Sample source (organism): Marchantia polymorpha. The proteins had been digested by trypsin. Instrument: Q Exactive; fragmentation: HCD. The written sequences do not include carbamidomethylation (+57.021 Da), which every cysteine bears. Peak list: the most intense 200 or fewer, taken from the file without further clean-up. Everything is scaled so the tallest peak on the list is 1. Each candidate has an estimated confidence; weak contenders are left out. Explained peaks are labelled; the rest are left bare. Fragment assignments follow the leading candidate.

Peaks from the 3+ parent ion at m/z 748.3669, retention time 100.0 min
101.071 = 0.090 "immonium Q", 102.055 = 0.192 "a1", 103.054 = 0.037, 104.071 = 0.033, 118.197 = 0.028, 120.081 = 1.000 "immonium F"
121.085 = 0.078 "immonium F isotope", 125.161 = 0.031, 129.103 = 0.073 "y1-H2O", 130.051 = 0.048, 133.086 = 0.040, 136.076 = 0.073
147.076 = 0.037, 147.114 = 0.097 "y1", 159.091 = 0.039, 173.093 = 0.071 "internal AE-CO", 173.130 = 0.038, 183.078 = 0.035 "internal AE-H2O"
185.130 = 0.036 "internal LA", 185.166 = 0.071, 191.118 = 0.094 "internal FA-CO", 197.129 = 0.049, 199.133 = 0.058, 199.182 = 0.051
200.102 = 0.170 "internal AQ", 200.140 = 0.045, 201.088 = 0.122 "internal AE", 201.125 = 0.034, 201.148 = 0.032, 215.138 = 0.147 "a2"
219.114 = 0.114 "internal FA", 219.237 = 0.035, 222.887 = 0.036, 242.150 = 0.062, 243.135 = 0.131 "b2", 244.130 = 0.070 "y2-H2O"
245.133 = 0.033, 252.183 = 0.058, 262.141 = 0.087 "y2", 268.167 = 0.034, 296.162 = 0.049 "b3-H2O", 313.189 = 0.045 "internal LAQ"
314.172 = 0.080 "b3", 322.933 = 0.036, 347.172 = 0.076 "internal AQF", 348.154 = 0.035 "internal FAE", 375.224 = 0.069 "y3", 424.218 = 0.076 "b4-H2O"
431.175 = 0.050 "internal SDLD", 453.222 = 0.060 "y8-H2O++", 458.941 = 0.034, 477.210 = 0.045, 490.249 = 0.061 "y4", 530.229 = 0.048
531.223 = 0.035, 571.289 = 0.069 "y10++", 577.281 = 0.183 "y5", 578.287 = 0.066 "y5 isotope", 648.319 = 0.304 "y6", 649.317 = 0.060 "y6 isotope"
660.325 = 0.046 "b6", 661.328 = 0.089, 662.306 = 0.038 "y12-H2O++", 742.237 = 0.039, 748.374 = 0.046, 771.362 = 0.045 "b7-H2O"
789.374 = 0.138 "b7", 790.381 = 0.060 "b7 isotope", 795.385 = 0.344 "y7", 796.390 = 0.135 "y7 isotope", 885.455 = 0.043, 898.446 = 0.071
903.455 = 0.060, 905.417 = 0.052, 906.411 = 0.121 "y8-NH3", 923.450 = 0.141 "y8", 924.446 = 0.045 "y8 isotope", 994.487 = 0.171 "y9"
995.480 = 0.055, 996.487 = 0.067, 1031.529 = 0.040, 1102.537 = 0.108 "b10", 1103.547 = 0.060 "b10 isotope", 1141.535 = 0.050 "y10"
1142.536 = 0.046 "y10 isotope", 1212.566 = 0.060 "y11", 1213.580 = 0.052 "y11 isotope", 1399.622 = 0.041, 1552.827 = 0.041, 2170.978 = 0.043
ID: ELAQFAELEAFAQFASDLDK 0.99
Modifications: none; Monoisotopic mass: 2242.0794 Da; Precursor error: -0.2 ppm; Matched intensity: 75%; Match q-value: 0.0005; Specificity: one end was not made by the enzyme